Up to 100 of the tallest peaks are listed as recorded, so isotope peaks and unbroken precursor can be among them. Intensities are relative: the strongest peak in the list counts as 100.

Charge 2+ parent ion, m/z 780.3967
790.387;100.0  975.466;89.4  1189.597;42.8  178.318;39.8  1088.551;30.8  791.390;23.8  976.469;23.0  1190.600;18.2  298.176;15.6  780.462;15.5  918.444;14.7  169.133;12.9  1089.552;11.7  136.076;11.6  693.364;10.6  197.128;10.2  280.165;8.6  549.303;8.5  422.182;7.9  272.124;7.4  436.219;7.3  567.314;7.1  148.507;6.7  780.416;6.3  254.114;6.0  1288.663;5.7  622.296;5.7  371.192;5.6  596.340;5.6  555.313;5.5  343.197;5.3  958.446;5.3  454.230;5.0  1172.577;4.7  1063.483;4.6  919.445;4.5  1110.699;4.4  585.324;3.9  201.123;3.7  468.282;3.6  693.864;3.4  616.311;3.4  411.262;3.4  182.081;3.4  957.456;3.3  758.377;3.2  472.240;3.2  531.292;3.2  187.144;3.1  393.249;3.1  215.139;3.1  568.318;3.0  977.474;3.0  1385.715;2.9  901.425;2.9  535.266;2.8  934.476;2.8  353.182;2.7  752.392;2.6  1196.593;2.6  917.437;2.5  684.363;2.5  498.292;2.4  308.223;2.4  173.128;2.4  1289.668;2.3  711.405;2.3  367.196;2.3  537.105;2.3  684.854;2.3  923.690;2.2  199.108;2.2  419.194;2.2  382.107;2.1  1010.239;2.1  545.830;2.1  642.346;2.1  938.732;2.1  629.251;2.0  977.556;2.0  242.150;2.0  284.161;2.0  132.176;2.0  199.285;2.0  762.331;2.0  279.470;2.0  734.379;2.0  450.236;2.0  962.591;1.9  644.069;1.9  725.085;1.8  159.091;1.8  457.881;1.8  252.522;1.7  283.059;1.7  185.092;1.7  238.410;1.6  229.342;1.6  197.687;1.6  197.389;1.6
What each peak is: y(3)+ +SC[+57.0215]R = 422.18; y(4)+ +I = 535.27; y(5)+ +S = 622.30; y(7)+ +PA = 790.39; y(8)+ +Q = 918.44; y(9)+ +G = 975.47; y(10)+ +L = 1088.55; y(11)+ +T = 1189.60; y(12)+ +V = 1288.66; y(13)+ +P = 1385.72; y(13)++ = 693.36; b(3)+ +SSP = 272.12; b(4)+ +V = 371.19; b(5)+ +T = 472.24; b(6)+ +L = 585.32; b(7)+ +G = 642.35; y(8)-NH3+ = 901.43; y(9)-H2O+ = 957.46; y(9)-NH3+ = 958.45; y(11)-NH3+ = 1172.58; y(13)-H2O++ = 684.36; y(13)-NH3++ = 684.85; b(3)-H2O+ = 254.11; b(4)-H2O+ = 353.18; b(5)-H2O+ = 454.23; b(6)-H2O+ = 567.31; b(8)-H2O+ = 752.39; a(4)+ = 343.20; internal PV-CO = 169.13; internal VT-CO = 173.13; internal SP = 185.09; internal TL-CO = 187.14; internal PV = 197.13; internal VT = 201.12; internal TL = 215.14; internal PVT-H2O = 280.17; internal SPV = 284.16; internal PVT = 298.18; internal PVTL = 411.26; internal PVTLG = 468.28; internal PVTLGQ = 596.34; b(6)-H2O+ 13C = 568.32; y(13)++ 13C = 693.86; y(7)+ 13C = 791.39; y(8)+ 13C = 919.45; y(9)+ 13C = 976.47; y(9)+ 13C2 = 977.47; y(10)+ 13C = 1089.55; y(11)+ 13C = 1190.60; y(12)+ 13C = 1289.67
Proposed peptide: SSPVTLGQPASISC[+57.0215]R
Probability correct: 99%
Chemical formula: C64H110N20O23S
Calculated monoisotopic mass: 1558.7773 Da
Explained intensity: 74%
Protein match: Immunoglobulin kappa variable 2-24 (IGKV2-24, A0A0C4DH68)
Taxon: Homo sapiens

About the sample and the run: Material from Homo sapiens was analysed. Experimental condition: method: Orbitrap Fusion Lumos, chymotrypsin digest, EThcD. Proteins were proteolysed with chymotrypsin. MS/MS fragmentation: HCD.